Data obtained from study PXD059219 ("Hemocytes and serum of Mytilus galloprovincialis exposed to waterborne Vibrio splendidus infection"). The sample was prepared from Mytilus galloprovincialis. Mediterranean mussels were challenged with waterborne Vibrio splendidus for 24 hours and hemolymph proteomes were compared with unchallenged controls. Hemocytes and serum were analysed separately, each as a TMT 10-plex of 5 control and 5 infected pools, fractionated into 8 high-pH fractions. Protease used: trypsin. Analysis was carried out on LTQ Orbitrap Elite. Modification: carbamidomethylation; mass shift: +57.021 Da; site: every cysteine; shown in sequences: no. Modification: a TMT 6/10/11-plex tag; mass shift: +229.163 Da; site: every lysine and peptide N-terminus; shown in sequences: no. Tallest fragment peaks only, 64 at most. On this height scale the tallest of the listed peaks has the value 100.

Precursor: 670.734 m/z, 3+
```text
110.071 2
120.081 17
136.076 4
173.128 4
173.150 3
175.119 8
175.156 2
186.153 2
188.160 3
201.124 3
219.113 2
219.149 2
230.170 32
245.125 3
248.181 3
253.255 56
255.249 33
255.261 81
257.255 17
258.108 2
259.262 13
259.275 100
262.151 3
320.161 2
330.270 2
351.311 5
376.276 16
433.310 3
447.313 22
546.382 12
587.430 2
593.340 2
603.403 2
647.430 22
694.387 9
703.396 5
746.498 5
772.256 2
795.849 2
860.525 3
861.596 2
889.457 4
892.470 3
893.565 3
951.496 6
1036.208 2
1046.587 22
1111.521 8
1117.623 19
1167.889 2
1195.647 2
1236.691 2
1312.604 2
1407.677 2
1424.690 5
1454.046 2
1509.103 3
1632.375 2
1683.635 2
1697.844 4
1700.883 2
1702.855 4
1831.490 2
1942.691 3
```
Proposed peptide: SKADADAFVTVAK, probability 99%
Calculated mass: 2009.1766 Da | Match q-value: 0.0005 | Protein match: E1 ubiquitin-activating enzyme (MGAL_10B049942, A0A8B6GA17) | Species: Mytilus galloprovincialis | Precursor neutral mass: 2009.180 Da | Residues the ladder does not order: S1-D4, A5-D6
Fragment annotation: y1 at 376.276, y2 at 447.313, y3 at 546.382, y4 at 647.430, y5 at 746.498, y6 at 893.565, b4 at 860.525, b6 at 1046.587, b7 at 1117.623, int. ADA at 258.108, Imm-F at 120.081, cleaved tag at 230.170
Probable second peptide in the scan: KLAECGAETFALSR (3+, m/z 671.04): y1 at 175.119, y2 at 262.151, y5 at 593.340, y6 at 694.387, y9 at 951.496, y10 at 1111.521, y13 at 1424.690